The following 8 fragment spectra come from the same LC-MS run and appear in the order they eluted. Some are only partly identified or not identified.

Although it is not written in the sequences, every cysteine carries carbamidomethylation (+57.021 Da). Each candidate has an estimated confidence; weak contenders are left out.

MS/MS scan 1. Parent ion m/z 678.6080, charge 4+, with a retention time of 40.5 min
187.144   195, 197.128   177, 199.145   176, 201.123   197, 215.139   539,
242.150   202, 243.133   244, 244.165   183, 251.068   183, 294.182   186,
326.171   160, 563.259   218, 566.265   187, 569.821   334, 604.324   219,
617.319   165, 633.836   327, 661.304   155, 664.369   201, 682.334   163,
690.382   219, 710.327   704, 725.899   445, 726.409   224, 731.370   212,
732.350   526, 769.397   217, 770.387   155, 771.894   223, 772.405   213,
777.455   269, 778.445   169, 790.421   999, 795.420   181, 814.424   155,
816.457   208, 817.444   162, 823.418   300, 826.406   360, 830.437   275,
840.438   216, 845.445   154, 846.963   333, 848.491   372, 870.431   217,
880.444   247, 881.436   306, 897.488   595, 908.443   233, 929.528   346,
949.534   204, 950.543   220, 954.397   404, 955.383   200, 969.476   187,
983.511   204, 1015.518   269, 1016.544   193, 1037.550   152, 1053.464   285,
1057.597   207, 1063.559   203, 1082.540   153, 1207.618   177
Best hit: not identified

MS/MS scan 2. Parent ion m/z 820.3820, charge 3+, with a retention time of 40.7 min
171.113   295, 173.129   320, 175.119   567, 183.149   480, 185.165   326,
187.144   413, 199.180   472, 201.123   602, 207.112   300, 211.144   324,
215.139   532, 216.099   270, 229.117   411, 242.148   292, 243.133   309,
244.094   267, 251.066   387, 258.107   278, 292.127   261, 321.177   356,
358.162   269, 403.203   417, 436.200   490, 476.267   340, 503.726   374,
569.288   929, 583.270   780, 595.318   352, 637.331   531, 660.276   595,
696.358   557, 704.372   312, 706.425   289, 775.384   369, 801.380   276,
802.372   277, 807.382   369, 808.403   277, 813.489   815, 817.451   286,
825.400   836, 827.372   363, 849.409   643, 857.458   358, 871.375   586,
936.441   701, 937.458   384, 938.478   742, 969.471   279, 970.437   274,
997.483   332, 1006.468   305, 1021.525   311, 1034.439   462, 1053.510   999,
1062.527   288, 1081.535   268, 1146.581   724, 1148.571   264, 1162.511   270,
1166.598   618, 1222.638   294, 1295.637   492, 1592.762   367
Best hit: none found
Some peaks fit a peptide that may have been co-isolated: FM[+15.9949]IHDPNYQELDIEIFDSSK [z=3] - 321.177: y3, 583.270: y5, 660.276: b5, 696.358: y6, 825.400: y7, 871.375: b7, 938.478: y8, 1034.439: b8, 1053.510: y9, 1166.598: y10, 1295.637: y11

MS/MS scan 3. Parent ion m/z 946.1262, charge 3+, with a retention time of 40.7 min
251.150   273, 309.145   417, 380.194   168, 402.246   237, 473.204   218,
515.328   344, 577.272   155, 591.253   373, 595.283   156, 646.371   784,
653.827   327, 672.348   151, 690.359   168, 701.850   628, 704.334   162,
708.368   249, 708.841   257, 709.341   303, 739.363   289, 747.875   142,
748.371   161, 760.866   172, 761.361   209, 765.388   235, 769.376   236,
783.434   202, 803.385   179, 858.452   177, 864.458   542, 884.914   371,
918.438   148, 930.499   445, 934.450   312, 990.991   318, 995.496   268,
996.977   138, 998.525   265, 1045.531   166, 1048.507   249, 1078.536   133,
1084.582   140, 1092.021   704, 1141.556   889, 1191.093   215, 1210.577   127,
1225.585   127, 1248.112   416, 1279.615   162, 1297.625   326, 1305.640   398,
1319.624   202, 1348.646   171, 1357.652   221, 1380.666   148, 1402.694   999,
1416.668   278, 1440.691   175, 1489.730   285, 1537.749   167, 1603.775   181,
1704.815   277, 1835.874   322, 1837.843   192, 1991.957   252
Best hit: no reliable match

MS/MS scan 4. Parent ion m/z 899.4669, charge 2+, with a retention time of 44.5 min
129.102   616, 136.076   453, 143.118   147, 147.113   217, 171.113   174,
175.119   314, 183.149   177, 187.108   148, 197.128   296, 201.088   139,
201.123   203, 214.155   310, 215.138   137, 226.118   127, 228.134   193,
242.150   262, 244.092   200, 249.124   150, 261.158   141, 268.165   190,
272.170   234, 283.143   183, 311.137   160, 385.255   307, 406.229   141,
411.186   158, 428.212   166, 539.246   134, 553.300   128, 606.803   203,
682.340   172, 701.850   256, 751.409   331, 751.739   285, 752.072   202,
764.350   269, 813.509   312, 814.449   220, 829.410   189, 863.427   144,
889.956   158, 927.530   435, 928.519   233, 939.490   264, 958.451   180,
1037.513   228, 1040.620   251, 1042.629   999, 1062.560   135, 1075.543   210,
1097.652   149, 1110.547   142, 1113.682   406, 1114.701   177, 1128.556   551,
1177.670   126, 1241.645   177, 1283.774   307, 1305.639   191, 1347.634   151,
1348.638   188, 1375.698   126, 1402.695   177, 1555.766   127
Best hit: QLADQLGLEFFETSAK with an M+1 precursor, probability 90%
Theoretical neutral mass: 1795.8992 Da | Order not shown by the fragments: Q1-L2, A3-D4, G7-L8, F11-E12, T13-A15
Peak annotations:
129.102   616 [y1-H2O], 136.076   453 [none], 143.118   147 [none], 147.113   217 [y1], 171.113   174 [none],
175.119   314 [none], 183.149   177 [none], 187.108   148 [none], 197.128   296 [none], 201.088   139 [none],
201.123   203 [y2-NH3], 214.155   310 [a2], 215.138   137 [none], 226.118   127 [none], 228.134   193 [none],
242.150   262 [b2], 244.092   200 [none], 249.124   150 [none], 261.158   141 [none], 268.165   190 [none],
272.170   234 [none], 283.143   183 [none], 311.137   160 [none], 385.255   307 [none], 406.229   141 [y4],
411.186   158 [b4-NH3], 428.212   166 [b4], 539.246   134 [b5-NH3], 553.300   128 [none], 606.803   203 [none],
682.340   172 [y6], 701.850   256 [none], 751.409   331 [none], 751.739   285 [none], 752.072   202 [none],
764.350   269 [none], 813.509   312 [none], 814.449   220 [none], 829.410   189 [y7], 863.427   144 [none],
889.956   158 [parent-H2O++], 927.530   435 [none], 928.519   233 [none], 939.490   264 [none], 958.451   180 [y8],
1037.513   228 [none], 1040.620   251 [none], 1042.629   999 [none], 1062.560   135 [none], 1075.543   210 [none],
1097.652   149 [none], 1110.547   142 [y10-H2O], 1113.682   406 [none], 1114.701   177 [none], 1128.556   551 [y10],
1177.670   126 [none], 1241.645   177 [y11], 1283.774   307 [none], 1305.639   191 [none], 1347.634   151 [none],
1348.638   188 [none], 1375.698   126 [none], 1402.695   177 [none], 1555.766   127 [y14]

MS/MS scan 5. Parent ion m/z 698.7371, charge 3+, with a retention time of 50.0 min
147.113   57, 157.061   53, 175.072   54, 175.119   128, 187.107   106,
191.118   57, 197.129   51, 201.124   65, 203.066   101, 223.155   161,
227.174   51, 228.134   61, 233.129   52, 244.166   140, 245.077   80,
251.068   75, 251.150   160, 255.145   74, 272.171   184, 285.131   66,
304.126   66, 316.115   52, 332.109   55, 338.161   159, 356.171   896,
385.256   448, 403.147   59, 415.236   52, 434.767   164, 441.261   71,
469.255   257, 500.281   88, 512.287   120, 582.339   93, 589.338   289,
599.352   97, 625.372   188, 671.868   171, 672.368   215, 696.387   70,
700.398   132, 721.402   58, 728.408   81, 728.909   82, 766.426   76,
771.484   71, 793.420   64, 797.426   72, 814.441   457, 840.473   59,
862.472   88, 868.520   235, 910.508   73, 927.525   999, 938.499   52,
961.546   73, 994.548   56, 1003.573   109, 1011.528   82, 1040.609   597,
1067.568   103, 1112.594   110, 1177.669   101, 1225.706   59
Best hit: no confident match

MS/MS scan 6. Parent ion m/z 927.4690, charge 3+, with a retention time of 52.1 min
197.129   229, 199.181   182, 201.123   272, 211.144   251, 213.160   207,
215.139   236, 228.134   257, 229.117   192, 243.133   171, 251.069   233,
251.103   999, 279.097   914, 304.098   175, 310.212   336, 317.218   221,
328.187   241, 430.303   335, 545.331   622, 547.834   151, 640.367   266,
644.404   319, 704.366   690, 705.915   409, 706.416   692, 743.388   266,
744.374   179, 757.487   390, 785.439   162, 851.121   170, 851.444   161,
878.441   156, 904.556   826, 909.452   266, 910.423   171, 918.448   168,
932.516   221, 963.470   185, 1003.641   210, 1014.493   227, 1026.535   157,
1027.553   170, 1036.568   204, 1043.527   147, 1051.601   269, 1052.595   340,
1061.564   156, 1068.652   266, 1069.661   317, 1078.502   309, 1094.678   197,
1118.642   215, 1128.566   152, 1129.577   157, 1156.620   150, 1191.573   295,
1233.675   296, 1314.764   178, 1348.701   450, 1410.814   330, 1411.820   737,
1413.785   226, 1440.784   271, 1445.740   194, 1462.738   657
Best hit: no peptide assigned

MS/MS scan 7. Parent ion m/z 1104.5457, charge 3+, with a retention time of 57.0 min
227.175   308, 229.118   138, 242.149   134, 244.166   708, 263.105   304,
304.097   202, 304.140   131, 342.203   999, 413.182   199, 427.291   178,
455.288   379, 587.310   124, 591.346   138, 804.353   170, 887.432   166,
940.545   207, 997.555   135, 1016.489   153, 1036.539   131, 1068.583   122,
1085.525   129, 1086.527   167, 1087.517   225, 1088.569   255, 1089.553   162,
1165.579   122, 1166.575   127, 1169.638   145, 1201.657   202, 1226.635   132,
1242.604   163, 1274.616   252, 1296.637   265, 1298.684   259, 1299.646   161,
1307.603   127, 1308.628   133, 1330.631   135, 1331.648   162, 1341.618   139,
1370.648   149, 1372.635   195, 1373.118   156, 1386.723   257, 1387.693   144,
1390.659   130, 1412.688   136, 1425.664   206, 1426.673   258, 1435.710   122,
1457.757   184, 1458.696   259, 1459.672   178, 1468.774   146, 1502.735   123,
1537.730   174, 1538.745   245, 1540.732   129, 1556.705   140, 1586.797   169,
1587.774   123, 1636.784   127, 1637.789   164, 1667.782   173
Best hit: LIDILGAEDDVVMQYVFNM[+15.9949]LESEKSPDPK, probability 90%
Theoretical neutral mass: 3310.5989 Da | Protein: Serine/arginine repetitive matrix protein 1 (PMEA_00016901, A0AAU9VNL4) | Order not shown by the fragments: G6-Y15, N18-L20, S22-D27, P28-K29
Peak annotations:
227.175   308 [b2], 229.118   138 [none], 242.149   134 [internal LGA], 244.166   708 [y2], 263.105   304 [none],
304.097   202 [none], 304.140   131 [none], 342.203   999 [b3], 413.182   199 [none], 427.291   178 [a4],
455.288   379 [b4], 587.310   124 [none], 591.346   138 [none], 804.353   170 [none], 887.432   166 [y8],
940.545   207 [none], 997.555   135 [none], 1016.489   153 [y9], 1036.539   131 [none], 1068.583   122 [none],
1085.525   129 [none], 1086.527   167 [none], 1087.517   225 [none], 1088.569   255 [none], 1089.553   162 [none],
1165.579   122 [none], 1166.575   127 [none], 1169.638   145 [none], 1201.657   202 [none], 1226.635   132 [none],
1242.604   163 [none], 1274.616   252 [none], 1296.637   265 [none], 1298.684   259 [none], 1299.646   161 [none],
1307.603   127 [none], 1308.628   133 [none], 1330.631   135 [none], 1331.648   162 [none], 1341.618   139 [none],
1370.648   149 [none], 1372.635   195 [y24++], 1373.118   156 [none], 1386.723   257 [none], 1387.693   144 [none],
1390.659   130 [y12], 1412.688   136 [none], 1425.664   206 [none], 1426.673   258 [none], 1435.710   122 [none],
1457.757   184 [none], 1458.696   259 [none], 1459.672   178 [none], 1468.774   146 [none], 1502.735   123 [none],
1537.730   174 [y13], 1538.745   245 [y13 13C], 1540.732   129 [none], 1556.705   140 [none], 1586.797   169 [none],
1587.774   123 [none], 1636.784   127 [y14], 1637.789   164 [y14 13C], 1667.782   173 [none]

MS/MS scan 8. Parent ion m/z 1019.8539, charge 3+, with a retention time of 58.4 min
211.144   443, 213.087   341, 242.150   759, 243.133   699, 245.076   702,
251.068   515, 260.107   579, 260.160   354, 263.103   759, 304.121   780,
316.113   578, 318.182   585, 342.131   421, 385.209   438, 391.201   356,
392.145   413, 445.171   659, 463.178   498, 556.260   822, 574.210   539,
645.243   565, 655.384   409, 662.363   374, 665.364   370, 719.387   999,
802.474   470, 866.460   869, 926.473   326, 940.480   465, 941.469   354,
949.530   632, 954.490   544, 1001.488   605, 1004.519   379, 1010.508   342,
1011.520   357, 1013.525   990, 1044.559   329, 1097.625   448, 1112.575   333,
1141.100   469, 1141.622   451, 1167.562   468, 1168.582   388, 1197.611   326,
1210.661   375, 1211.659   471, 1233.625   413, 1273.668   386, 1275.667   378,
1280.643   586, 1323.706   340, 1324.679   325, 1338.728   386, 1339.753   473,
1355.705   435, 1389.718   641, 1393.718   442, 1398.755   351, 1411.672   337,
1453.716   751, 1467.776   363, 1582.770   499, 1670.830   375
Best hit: GIFVFTPDPTVTSIEPDEVFFGGGLM[+15.9949]LR, probability 90%
Theoretical neutral mass: 3056.5205 Da | Order not shown by the fragments: G1-F3, V4-T6, P7-T12, S13-I14, P16-E18, G23-R28
Peak annotations:
211.144   443 [none], 213.087   341 [none], 242.150   759 [none], 243.133   699 [none], 245.076   702 [none],
251.068   515 [none], 260.107   579 [none], 260.160   354 [none], 263.103   759 [none], 304.121   780 [none],
316.113   578 [none], 318.182   585 [b3], 342.131   421 [none], 385.209   438 [none], 391.201   356 [none],
392.145   413 [none], 445.171   659 [none], 463.178   498 [none], 556.260   822 [none], 574.210   539 [none],
645.243   565 [none], 655.384   409 [none], 662.363   374 [y6], 665.364   370 [b6], 719.387   999 [y7],
802.474   470 [none], 866.460   869 [y8], 926.473   326 [none], 940.480   465 [none], 941.469   354 [none],
949.530   632 [y9-CH4SO], 954.490   544 [none], 1001.488   605 [none], 1004.519   379 [none], 1010.508   342 [none],
1011.520   357 [none], 1013.525   990 [y9], 1044.559   329 [none], 1097.625   448 [none], 1112.575   333 [y10],
1141.100   469 [none], 1141.622   451 [none], 1167.562   468 [none], 1168.582   388 [none], 1197.611   326 [none],
1210.661   375 [none], 1211.659   471 [none], 1233.625   413 [none], 1273.668   386 [none], 1275.667   378 [b12],
1280.643   586 [none], 1323.706   340 [none], 1324.679   325 [none], 1338.728   386 [none], 1339.753   473 [none],
1355.705   435 [none], 1389.718   641 [y13-CH4SO], 1393.718   442 [none], 1398.755   351 [none], 1411.672   337 [none],
1453.716   751 [y13], 1467.776   363 [none], 1582.770   499 [y14], 1670.830   375 [none]

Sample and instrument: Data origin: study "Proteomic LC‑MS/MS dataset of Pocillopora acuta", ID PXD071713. The sample originates from Pocillopora acuta. Sample details: material: whole larvae (pool of 10); time: stage 4 settler. The proteins underwent trypsin digestion. Run on Q Exactive HF, fragmented with HCD.